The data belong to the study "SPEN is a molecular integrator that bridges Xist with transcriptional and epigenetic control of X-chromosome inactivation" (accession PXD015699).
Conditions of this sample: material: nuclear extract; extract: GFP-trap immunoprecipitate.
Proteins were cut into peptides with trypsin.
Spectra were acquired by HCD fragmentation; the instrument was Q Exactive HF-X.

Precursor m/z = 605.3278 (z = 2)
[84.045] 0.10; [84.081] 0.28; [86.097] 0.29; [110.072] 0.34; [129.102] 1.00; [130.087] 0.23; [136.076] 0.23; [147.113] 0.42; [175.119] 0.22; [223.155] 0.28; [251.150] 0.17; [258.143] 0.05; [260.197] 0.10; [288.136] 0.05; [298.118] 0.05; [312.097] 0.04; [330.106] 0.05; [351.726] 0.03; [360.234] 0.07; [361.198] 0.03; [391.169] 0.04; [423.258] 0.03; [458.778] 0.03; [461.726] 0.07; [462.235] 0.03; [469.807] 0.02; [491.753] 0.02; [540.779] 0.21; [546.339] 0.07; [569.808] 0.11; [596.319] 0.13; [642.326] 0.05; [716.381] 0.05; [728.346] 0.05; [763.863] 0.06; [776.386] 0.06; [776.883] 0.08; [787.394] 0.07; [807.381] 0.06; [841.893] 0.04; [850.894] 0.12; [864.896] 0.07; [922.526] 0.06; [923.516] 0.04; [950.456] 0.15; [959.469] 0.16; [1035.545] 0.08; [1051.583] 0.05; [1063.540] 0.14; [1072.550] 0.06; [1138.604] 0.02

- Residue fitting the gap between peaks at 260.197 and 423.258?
  The gap equals 163.061 and corresponds to tyrosine (Y), which has a residue mass of 163.063.

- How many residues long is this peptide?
  Number of residues: 10.

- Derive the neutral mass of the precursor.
  Computed: 1208.641 Da. Method: (m/z − 1.00728) × 2.

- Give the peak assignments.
  84.045,imm(E-H2O)
84.081,imm(K-NH3)
86.097,imm(L/I)
129.102,y1-H2O
130.087,y1-NH3
136.076,imm(Y)
147.113,y1
260.197,y2
423.258,y3
569.808,y9++
596.319,parent-H2O++
787.394,b7
922.526,y7
950.456,b8
1035.545,a9
1051.583,y8
1063.540,b9
1138.604,y9

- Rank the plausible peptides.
  1) ASETLREYLK, 99%

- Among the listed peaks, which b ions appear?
  b7, b8 and b9.

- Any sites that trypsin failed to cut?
  1; cleavage was missed after R6.

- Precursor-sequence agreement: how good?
  Using the theoretical m/z of 605.3273, one obtains an error of +0.8 ppm.

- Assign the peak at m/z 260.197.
  mz=260.197; ion=y2; description=the last 2 residues (LK), charge 1+